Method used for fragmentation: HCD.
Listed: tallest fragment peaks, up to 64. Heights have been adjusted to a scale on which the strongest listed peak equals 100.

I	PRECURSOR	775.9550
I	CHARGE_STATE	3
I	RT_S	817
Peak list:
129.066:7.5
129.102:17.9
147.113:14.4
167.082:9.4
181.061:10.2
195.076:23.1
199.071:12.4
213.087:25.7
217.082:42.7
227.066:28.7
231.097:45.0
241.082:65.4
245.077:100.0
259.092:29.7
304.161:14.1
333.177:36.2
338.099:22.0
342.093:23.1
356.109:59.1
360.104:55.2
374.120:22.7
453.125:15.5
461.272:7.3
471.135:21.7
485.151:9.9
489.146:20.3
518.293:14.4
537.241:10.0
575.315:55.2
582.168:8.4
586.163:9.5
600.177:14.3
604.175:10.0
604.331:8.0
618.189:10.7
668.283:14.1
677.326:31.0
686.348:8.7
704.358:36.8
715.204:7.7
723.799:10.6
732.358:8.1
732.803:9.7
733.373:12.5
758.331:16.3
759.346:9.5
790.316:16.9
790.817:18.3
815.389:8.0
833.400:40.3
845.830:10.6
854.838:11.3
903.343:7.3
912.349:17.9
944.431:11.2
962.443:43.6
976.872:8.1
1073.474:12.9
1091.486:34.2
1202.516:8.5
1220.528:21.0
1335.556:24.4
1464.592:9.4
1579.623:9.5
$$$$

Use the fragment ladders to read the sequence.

A neutral mass of 2324.843 Da follows from the precursor at m/z 775.9550 with charge 3+.

The y series goes from the C-terminus, and its starting value is water plus a proton (19.018):
y1 147.113: +128.095 = K
y? 333.177: +186.064 = a gap consistent with W, or A + D, or E + G
y? 461.272: +128.095 = K
y? 518.293: +57.021 = G
y? 575.315: +57.022 = G
y? 704.358: +129.043 = E
y? 833.400: +129.042 = E
y? 962.443: +129.043 = E
y? 1091.486: +129.043 = E
y? 1220.528: +129.042 = E
y? 1335.556: +115.028 = D
y? 1464.592: +129.036 = E
y? 1579.623: +115.031 = D
Step from the last y ion to MH+: 746.23 = a gap, not read here

Start at 1.007 (a proton) and follow the b series from the N-terminus:
b2 259.092: +258.085 = a mass that would fit E + E
b3 374.120: +115.028 = D
b5 618.189: +244.069 = a gap consistent with D + E, or M(+15.99) + P

b 618.189 plus y 1579.623 differs from the neutral mass plus two protons by 129.05 = E

Partial sequence: {258.085}D{244.069}EDEDEEEEEGGK{186.064}K.

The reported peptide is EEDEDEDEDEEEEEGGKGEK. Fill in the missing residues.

258.085 Da is EE, whose residues add up to 258.085.
244.069 Da is ED, whose residues add up to 244.070.
186.064 Da is GE, whose residues add up to 186.064.
The whole peptide comes to 2324.841 Da, against 2324.843 measured.

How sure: firm, 99%
Peaks accounted for: 129.10 [y(1)-H2O]; 147.11 [y(1)]; 217.08 [internal-ED-CO]; 227.07 [internal-ED-H2O]; 231.10 [a(2)]; 241.08 [b(2)-H2O]; 245.08 [internal-ED]; 259.09 [b(2)]; 333.18 [y(3)]; 342.09 [internal-DED-H2O]; 356.11 [b(3)-H2O]; 360.10 [internal-DED]; 374.12 [b(3)]; 461.27 [y(4)]; 485.15 [b(4)-H2O]; 489.15 [internal-EDED]; 518.29 [y(5)]; 537.24 [y(10)-H2O++]; 575.32 [y(6)]; 600.18 [b(5)-H2O]; 618.19 [b(5)]; 668.28 [y(12)++]; 686.35 [y(7)-H2O]; 704.36 [y(7)]; 723.80 [y(13)-H2O++]; 732.80 [y(13)++]; 790.32 [y(14)++]; 790.82 [y(14)++ iso1]; 815.39 [y(8)-H2O]; 833.40 [y(8)]; 845.83 [y(15)-H2O++]; 854.84 [y(15)++]; 903.34 [y(16)-H2O++]; 912.35 [y(16)++]; 944.43 [y(9)-H2O]; 962.44 [y(9)]; 976.87 [y(17)++]; 1073.47 [y(10)-H2O]; 1091.49 [y(10)]; 1202.52 [y(11)-H2O]; 1220.53 [y(11)]; 1335.56 [y(12)]; 1464.59 [y(13)]; 1579.62 [y(14)]